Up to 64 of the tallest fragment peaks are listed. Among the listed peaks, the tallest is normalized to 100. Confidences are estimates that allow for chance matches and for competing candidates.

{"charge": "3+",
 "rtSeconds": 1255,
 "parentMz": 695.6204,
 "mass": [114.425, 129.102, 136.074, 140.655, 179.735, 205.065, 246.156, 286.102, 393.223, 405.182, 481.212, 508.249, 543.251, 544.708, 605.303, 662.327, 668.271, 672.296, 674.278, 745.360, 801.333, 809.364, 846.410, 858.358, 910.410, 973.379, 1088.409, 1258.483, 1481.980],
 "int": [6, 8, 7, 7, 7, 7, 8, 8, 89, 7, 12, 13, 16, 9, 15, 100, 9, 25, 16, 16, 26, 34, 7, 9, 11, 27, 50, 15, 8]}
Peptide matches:
1. AAREDEEGDDSTM[Oxidation]GPDFRA (confidence 99%)
Elemental formula: C82H125N25O37S | Monoisotopic mass: 2083.8389 Da | Error: +0.2 ppm | Bonds covered: 13 of 18 | Observed mass: 2083.839 Da
Fragment matches: {"205.065": "internal M[Oxidation]G", "246.156": "y2", "393.223": "y3", "405.182": "y7(2+)", "508.249": "y4", "543.251": "b5", "544.708": "b10(2+)", "605.303": "y5", "662.327": "y6", "672.296": "b6", "745.360": "y7-CH4SO", "801.333": "b7", "809.364": "y7", "846.410": "y8-CH4SO", "858.358": "b8", "910.410": "y8", "973.379": "b9", "1088.409": "b10", "1258.483": "b12-H2O"}

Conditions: The specimen is from Homo sapiens. The sample: material: urine; clinical group: healthy; extract: protein fraction (ultrafiltration retentate, digested); fraction: fraction 6; method: LC-MS/MS, Q Exactive. Ion dissociation was performed by HCD.